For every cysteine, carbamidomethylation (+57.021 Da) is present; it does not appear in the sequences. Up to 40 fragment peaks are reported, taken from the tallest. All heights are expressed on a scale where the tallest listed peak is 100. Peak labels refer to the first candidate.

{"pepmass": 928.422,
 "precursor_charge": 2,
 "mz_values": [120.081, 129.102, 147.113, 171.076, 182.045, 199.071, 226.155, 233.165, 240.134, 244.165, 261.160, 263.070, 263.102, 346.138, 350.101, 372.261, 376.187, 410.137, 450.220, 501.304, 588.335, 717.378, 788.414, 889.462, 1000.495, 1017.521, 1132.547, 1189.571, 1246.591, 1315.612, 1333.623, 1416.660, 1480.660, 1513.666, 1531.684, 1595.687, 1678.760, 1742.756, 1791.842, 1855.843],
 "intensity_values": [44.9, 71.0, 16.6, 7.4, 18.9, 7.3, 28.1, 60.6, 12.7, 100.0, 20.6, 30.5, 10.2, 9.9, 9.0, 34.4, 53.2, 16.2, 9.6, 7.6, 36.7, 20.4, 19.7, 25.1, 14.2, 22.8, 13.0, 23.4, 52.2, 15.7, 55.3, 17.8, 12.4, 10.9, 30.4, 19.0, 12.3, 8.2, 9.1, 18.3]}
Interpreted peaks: 147.113 [y1]; 244.165 [y2]; 372.261 [y3]; 501.304 [y4]; 588.335 [y5]; 717.378 [y6]; 788.414 [y7]; 889.462 [y8]; 1017.521 [y9]; 1132.547 [y10]; 1189.571 [y11]; 1246.591 [y12]; 1333.623 [y13]; 1480.660 [y14]; 1595.687 [y15]; 1742.756 [y16]; 261.160 [b2]; 376.187 [b3]; 129.102 [y1-H2O]; 226.155 [y2-H2O]; 1000.495 [y9-NH3]; 1315.612 [y13-H2O]; 1416.660 [y14-CH4SO]; 1531.684 [y15-CH4SO]; 1678.760 [y16-CH4SO]; 233.165 [a2]; 1855.843 [precursor]; 263.070 [int DM[+15.9949]]; 263.102 [int FD]; 350.101 [int DM[+15.9949]S]; 410.137 [int FDM[+15.9949]]; 120.081 [imm F]
ID: IFDM[+15.9949]SGGDQTAESEKPK - 98%
PTMs: oxidation on M4 | Theoretical neutral mass: 1854.8306 Da | Bond coverage: 16 of 16 | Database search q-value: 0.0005

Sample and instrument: Species listed for the study: Spodoptera frugiperda and Trichoplusia ni. Recorded for this sample: strain: Sf21; material: cells; extract: tryptic peptides, high pH reversed-phase prefractionated; method: MaxQuant Andromeda peak list, HCD FTMS. The protease used was trypsin. Multiply charged fragments may be listed at their singly charged m/z, since the data were charge-deconvoluted.